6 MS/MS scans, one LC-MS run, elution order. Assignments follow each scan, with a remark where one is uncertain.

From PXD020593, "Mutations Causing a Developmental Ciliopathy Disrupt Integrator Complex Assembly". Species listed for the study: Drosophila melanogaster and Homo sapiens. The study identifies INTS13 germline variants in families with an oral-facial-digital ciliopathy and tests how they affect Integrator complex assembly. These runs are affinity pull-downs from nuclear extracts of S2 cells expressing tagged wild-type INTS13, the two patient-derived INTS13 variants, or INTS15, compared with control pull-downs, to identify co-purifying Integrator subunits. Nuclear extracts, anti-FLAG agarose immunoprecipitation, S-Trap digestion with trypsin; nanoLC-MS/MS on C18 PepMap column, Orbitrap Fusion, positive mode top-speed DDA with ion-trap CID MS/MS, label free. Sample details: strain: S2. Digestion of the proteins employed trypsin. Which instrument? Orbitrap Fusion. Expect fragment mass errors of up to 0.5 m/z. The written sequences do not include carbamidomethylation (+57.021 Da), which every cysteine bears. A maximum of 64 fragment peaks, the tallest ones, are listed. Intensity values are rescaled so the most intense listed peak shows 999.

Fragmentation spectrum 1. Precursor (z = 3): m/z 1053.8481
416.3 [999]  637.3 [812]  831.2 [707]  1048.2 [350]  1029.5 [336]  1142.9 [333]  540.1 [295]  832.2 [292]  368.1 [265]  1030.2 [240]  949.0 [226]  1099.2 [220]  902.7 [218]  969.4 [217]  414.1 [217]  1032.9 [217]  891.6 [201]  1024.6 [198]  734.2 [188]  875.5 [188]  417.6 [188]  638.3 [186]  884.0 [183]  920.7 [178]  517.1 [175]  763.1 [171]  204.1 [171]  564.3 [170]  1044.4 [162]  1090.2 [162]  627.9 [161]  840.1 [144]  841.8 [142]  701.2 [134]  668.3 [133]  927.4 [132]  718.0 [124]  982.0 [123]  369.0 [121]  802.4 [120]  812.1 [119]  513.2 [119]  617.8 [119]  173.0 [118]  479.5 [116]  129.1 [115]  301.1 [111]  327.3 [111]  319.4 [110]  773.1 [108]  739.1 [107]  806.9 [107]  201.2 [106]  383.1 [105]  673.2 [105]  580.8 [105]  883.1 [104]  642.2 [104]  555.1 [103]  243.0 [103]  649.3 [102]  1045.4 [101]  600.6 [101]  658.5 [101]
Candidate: ISSGSVENTSSATNGPHSN(deam)STLPTPPPPPQAK isolated at M+1
Confidence: toss-up, 50%
Alternative assignments: ISSGSVENTSSATN(deam)GPHSNSTLPTPPPPPQAK isolated at M+1 (toss-up, 40%)
Marked peaks (first sequence): y5 = 540.1 | y6 +P = 637.3 | y6++ = 319.4 | y7 +P = 734.2 | y8 +P = 831.2 | y8++ = 416.3 | y10 +PT = 1029.5 | y17++ = 884.0 | y19++ +NG = 969.4 | y22++ +SAT = 1099.2 | y1-H2O = 129.1 | b5-H2O = 414.1 | b6-H2O = 513.2 | b7-H2O = 642.2 | a2 or b4++ = 173.0 | y23++ or y11 = 1142.9 | y6 13C = 638.3 | y8 13C = 832.2

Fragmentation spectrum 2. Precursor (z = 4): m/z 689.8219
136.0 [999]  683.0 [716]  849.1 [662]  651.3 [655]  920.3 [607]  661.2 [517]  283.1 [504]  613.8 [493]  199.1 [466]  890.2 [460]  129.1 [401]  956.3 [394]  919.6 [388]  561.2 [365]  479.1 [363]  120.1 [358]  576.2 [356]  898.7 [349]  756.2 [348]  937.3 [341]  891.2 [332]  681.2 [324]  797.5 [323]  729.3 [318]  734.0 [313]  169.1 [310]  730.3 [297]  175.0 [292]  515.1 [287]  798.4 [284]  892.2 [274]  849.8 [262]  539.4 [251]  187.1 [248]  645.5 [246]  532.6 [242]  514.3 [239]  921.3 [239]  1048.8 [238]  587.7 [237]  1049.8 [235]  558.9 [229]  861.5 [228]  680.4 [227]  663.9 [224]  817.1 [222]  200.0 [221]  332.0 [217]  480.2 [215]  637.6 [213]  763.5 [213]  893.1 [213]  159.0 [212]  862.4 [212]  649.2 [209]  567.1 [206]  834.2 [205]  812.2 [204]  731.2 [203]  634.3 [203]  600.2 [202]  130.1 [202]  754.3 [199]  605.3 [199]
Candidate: VSYFYNADVGN(deam)FHYGAGHPMKPQR
Confidence: toss-up, 45%
Alternative assignments: VSYFYN(deam)ADVGNFHYGAGHPMKPQR (long shot, 35%)
Marked peaks (first sequence): y1 +R = 175.0 | y13++ = 763.5 | y15++ +GN(deam) = 849.8 | y17++ +DV = 956.3 | b2 +VS = 187.1 | b2-H2O = 169.1 | a2 = 159.0 | imm F = 120.1 | imm Y = 136.0

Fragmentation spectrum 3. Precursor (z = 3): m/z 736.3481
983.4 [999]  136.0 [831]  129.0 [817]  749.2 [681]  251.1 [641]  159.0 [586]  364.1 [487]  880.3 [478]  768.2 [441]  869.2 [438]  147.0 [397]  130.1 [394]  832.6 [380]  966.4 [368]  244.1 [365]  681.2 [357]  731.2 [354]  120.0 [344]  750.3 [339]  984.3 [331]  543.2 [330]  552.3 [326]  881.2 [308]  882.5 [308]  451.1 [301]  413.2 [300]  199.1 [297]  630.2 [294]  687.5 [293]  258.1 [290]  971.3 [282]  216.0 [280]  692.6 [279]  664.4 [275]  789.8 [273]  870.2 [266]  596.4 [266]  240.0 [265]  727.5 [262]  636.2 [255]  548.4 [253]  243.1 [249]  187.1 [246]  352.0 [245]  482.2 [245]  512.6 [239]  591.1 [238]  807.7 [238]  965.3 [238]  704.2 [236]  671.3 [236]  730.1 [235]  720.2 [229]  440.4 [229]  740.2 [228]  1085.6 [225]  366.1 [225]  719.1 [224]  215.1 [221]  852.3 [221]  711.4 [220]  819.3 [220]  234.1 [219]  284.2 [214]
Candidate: LHISPSNMTN(deam)QNTSEYLEK
Confidence: toss-up, 60%
Alternative assignments: LHISPSNMTNQN(deam)TSEYLEK (long shot, 20%); LHISPSNMTNQ(deam)NTSEYLEK (long shot, 15%)
Marked peaks (first sequence): y1 +K = 147.0 | y4 +YLE = 552.3 | y5 +E = 681.2 | y6 +S = 768.2 | y7 +T = 869.2 | y8 +N = 983.4 | y11++ +TN(deam)Q = 664.4 | b2 +LH = 251.1 | b3 +I = 364.1 | b4 +S = 451.1 | b7 +PSN = 749.2 | b8 +M = 880.3 | b13++ = 720.2 | b17++ = 966.4 | y1-H2O = 129.0 | y2-H2O = 258.1 | y8-H2O = 965.3 | b7-H2O = 731.2 | b9-H2O++ = 482.2 | b13-H2O++ = 711.4 | b15-H2O++ = 819.3 | y7-NH3 or a8 = 852.3 | imm Y = 136.0 | b7 13C = 750.3 | y7 13C = 870.2 | b8 13C = 881.2 | y8 13C = 984.3

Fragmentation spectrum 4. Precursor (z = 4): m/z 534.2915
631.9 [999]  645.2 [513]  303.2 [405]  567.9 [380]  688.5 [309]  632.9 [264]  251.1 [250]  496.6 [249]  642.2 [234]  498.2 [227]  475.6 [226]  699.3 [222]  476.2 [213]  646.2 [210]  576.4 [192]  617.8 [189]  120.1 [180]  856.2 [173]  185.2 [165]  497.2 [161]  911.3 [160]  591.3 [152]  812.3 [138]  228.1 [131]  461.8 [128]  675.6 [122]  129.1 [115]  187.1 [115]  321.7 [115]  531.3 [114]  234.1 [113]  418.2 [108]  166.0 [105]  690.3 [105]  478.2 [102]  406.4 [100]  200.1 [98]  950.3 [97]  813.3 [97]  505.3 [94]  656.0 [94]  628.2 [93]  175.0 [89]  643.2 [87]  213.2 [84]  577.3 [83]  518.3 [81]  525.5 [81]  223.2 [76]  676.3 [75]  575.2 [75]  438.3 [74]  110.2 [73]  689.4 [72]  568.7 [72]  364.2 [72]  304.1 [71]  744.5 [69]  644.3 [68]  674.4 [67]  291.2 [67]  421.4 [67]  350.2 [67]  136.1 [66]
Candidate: IAVEREDHIAQLINLDQR isolated at M+1
Confidence: near certain, 99%
PTMs: none
Marked peaks: y1 +R = 175.0 | y2 +Q = 303.2 | y3 +D = 418.2 | y4 +L = 531.3 | y5 +N = 645.2 | b2 +IA = 185.2 | b10++ = 567.9 | b11++ +Q = 631.9 | b12++ +L = 688.5 | b13+++ +I = 497.2 | imm H = 110.2 | y5 13C = 646.2

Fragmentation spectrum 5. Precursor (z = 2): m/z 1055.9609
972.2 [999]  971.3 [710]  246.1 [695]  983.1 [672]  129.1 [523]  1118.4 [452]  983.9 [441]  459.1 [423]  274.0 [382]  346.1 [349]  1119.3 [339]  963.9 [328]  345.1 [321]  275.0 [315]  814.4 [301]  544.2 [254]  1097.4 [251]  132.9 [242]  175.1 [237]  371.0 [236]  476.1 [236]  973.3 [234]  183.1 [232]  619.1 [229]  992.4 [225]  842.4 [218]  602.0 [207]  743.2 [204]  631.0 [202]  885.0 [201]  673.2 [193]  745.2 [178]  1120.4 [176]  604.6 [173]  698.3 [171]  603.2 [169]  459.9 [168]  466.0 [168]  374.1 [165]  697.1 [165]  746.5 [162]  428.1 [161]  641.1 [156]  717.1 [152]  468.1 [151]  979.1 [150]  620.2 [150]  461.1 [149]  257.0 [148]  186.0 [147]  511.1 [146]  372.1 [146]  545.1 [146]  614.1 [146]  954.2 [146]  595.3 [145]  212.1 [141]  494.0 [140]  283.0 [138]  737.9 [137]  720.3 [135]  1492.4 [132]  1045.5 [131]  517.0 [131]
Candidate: CLAN(deam)CPLYFPENSPDGQK
Confidence: toss-up, 50%
Alternative assignments: CLANCPLYFPEN(deam)SPDGQK (toss-up, 40%)
Marked peaks (first sequence): y5 = 544.2 | y7 +NS = 745.2 | y9 +PE = 971.3 | y10 +F = 1118.4 | y13++ +PLY = 746.5 | b2 +CL = 274.0 | b3 +A = 345.1 | b5 +N(deam)C = 620.2 | b6 +P = 717.1 | y1-H2O = 129.1 | y2-H2O = 257.0 | y6-NH3 = 614.1 | a1 = 132.9 | a2 = 246.1 | y10 13C = 1119.3

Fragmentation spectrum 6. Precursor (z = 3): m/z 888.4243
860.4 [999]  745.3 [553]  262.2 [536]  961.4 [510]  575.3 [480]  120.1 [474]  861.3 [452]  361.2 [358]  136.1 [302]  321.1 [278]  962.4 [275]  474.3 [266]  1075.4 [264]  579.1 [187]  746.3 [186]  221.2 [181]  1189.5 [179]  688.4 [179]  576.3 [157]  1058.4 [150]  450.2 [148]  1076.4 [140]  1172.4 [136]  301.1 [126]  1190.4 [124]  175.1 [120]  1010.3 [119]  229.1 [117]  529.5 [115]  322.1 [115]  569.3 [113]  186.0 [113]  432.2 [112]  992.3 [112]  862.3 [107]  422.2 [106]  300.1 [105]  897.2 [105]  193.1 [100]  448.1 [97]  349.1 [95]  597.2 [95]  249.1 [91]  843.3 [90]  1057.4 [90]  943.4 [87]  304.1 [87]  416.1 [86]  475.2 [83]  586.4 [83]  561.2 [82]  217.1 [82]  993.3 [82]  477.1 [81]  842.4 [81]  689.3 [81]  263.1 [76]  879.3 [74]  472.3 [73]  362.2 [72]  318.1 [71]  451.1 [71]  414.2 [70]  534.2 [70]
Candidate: GAGYTFGQDISETFNNTN(deam)GLTLVSR
Confidence: very likely, 90%
PTMs: deamidation on N18
Marked peaks: y1 +R = 175.1 | y2 +S = 262.2 | y3 +V = 361.2 | y4 +L = 474.3 | y5 +T = 575.3 | y6 +L = 688.4 | y7 +G = 745.3 | y8 +N(deam) = 860.4 | y9 +T = 961.4 | y10 +N = 1075.4 | y11 +N = 1189.5 | b3 +GAG = 186.0 | b4 +Y = 349.1 | b5 +T = 450.2 | b6 +F = 597.2 | b9 +GQD = 897.2 | b10 +I = 1010.3 | y8-H2O = 842.4 | y9-H2O = 943.4 | y9-H2O++ = 472.3 | y10-H2O = 1057.4 | y10-NH3 = 1058.4 | y11-NH3 = 1172.4 | b5-H2O = 432.2 | b6-H2O = 579.1 | b9-H2O = 879.3 | b10-H2O = 992.3 | imm F = 120.1 | imm Y = 136.1 | y3 13C = 362.2 | y4 13C = 475.2 | y5 13C = 576.3 | y6 13C = 689.3 | y7 13C = 746.3 | y8 13C = 861.3 | y9 13C = 962.4 | b10-H2O 13C = 993.3 | y10 13C = 1076.4 | y11 13C = 1190.4